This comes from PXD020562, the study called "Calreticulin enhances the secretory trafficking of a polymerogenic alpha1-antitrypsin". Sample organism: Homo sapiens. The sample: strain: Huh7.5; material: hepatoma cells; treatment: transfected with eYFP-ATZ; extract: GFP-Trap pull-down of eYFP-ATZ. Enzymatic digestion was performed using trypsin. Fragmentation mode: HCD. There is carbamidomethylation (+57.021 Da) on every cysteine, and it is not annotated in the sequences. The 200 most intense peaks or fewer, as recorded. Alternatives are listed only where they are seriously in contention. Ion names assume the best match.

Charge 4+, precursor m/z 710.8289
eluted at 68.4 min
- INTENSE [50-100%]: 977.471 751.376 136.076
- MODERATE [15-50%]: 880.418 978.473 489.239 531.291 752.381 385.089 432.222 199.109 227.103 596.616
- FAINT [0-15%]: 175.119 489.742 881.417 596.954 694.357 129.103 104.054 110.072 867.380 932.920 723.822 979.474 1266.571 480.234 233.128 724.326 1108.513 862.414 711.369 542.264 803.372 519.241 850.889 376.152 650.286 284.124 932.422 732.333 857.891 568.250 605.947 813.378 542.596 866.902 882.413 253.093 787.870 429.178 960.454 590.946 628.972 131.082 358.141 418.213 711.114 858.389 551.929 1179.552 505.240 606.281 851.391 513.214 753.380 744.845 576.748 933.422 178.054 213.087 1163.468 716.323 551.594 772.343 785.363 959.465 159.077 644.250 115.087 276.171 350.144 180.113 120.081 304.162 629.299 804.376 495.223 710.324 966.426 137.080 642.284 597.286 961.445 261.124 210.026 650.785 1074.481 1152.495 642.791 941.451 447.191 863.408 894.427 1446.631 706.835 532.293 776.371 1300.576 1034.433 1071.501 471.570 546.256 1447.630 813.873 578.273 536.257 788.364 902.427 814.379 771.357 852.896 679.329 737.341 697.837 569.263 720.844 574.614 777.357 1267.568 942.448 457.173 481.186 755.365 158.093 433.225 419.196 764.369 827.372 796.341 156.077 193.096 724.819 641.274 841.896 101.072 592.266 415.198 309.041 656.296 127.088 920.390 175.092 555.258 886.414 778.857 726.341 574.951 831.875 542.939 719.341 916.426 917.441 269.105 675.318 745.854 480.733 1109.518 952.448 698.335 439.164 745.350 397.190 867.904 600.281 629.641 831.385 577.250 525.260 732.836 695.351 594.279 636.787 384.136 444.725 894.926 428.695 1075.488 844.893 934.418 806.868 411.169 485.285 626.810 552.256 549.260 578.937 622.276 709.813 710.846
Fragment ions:
175.119	y1 +R
304.162	y2 +E
432.222	y3 +Q
531.291	y4 +V
694.357	y5 +Y
751.376	y6 +G
880.418	y7 +E
977.471	y8 +P
489.239	y8(2+)
1108.513	y9 +M
1179.552	y10 +A
1266.571	y11 +S
697.837	y12(2+) +K
902.427	y15(2+) +DFF
261.124	b2 +YP
376.152	b3 +D
513.214	b4 +H
644.250	b5 +M
772.343	b6 +K
519.241	b8(2+) +QH
1152.495	b9 +D
576.748	b9(2+)
650.286	b10(2+) +F
1446.631	b11 +F
723.822	b11(2+)
787.870	b12(2+) +K
831.385	b13(2+) +S
866.902	b14(2+) +A
578.273	b14(3+)
932.422	b15(2+) +M
716.323	b18(3+) +PEG
158.093	y1-17
415.198	y3-17
862.414	y7-18
959.465	y8-18
960.454	y8-17
480.234	y8-18(2+)
358.141	b3-18
641.274	b10-18(2+)
778.857	b12-18(2+)
857.891	b14-18(2+)
233.128	a2
131.082	internal SA-28
159.077	internal SA
199.109	internal PE-28
213.087	internal PD
227.103	internal PE
253.093	internal DH
269.105	internal HM
276.171	internal FK
284.124	internal PEG
384.136	internal DHM
418.213	internal KSAM
429.178	internal AMPE
447.191	internal PEGY
481.186	internal PDHM
525.260	internal HMKQ
546.256	internal PEGYV
737.341	internal PDHMKQ
101.072	immonium Q
104.054	immonium M
110.072	immonium H
120.081	immonium F
136.076	immonium Y
137.080	immonium Y 13C
433.225	y3 13C
480.733	y8-18(2+) 13C
489.742	y8(2+) 13C
532.293	y4 13C
577.250	b9(2+) 13C
650.785	b10(2+) 13C
698.335	y12(2+) 13C
724.326	b11(2+) 13C
752.381	y6 13C
753.380	y6 13C2
788.364	b12(2+) 13C
858.389	b14-18(2+) 13C
881.417	y7 13C
882.413	y7 13C2
932.920	b15(2+) 13C
933.422	b15(2+) 13C2
978.473	y8 13C
979.474	y8 13C2
1109.518	y9 13C
1267.568	y11 13C
1447.630	b11 13C
Peptide matches: {"YPDHMKQHDFFKSAMPEGYVQER": "secure, 99%"}
Monoisotopic mass: 2839.2847 Da; Neutral mass: 2839.286 Da; Residues whose order the peaks leave open: Y1-P2, Q7-H8